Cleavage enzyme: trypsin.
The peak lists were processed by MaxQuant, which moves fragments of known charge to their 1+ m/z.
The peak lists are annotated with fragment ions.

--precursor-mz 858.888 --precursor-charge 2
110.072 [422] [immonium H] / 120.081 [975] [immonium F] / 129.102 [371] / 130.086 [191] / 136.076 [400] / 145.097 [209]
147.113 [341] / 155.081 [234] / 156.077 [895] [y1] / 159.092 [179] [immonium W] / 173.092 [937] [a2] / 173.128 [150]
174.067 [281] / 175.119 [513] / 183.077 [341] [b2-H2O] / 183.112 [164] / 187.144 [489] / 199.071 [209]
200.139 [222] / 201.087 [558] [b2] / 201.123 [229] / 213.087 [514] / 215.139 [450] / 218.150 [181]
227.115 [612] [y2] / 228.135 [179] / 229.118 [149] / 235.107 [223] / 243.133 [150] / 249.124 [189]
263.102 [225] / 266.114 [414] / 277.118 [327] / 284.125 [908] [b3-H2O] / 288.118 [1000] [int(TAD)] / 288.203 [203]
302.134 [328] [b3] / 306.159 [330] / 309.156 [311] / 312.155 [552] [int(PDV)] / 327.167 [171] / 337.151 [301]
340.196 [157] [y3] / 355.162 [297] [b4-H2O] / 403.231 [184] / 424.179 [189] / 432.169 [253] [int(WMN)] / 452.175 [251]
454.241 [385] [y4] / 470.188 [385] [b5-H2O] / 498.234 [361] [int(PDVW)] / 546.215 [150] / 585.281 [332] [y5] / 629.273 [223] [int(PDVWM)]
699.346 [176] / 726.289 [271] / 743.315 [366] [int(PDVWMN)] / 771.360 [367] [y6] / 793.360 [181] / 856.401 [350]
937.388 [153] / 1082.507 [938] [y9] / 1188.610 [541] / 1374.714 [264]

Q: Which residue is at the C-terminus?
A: H (histidine).

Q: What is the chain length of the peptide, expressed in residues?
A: The peptide is 15 residues long.

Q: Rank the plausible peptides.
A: EATADFPDVWMNIAH, firm

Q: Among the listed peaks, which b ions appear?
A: b2 and b3.

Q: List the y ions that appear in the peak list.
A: y1, y2, y3, y4, y5, y6 and y9.